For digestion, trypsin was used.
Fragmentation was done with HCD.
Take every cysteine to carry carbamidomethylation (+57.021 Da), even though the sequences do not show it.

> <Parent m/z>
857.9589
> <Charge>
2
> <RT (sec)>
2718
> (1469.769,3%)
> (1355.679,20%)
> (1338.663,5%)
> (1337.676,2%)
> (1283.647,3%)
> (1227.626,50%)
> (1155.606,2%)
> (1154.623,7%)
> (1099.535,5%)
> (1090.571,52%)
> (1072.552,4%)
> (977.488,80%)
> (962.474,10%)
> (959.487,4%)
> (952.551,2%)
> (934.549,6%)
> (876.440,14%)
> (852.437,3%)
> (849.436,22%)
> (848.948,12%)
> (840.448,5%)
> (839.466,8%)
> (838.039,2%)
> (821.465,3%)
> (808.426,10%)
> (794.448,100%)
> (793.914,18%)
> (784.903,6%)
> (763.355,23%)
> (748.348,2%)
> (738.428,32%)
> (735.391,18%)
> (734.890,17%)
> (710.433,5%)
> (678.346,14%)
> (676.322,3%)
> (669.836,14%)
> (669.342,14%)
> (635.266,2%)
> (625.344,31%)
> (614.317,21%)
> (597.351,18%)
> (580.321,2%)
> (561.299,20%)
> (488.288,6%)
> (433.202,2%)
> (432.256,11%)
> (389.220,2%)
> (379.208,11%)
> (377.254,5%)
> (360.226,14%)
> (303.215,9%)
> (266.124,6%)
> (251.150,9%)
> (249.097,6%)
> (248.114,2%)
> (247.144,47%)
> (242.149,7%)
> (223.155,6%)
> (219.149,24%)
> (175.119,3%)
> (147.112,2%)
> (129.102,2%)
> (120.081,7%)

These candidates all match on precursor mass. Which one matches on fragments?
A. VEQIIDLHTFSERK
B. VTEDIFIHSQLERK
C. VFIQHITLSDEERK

C (VFIQHITLSDEERK).

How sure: 0.99
Interpreted peaks: 147.11 is y1, 303.22 is y2, 432.26 is y3, 561.30 is y4, 676.32 is y5, 763.36 is y6, 876.44 is y7, 977.49 is y8, 1090.57 is y9, 1227.63 is y10, 614.32 is y10²⁺, 1355.68 is y11, 678.35 is y11²⁺, 734.89 is y12²⁺, 808.43 is y13²⁺, 247.14 is b2, 360.23 is b3, 488.29 is b4, 625.34 is b5, 738.43 is b6, 839.47 is b7, 952.55 is b8, 1154.62 is b10, 1283.65 is b11, 784.90 is b13²⁺, 129.10 is y1-H2O, 959.49 is y8-H2O, 1072.55 is y9-H2O, 1337.68 is y11-H2O, 1338.66 is y11-NH3, 669.34 is y11-H2O²⁺, 669.84 is y11-NH3²⁺, 821.47 is b7-H2O, 934.55 is b8-H2O, 219.15 is a2, 597.35 is a5, 710.43 is a6, 848.95 is parent-H2O²⁺, 849.44 is parent-NH3²⁺, 223.16 is internal-HI-CO, 242.15 is internal-IQ, 251.15 is internal-HI, 266.12 is internal-QH, 379.21 is internal-IQH, 389.22 is internal-FIQ, 120.08 is immonium F, 735.39 is y12²⁺ iso1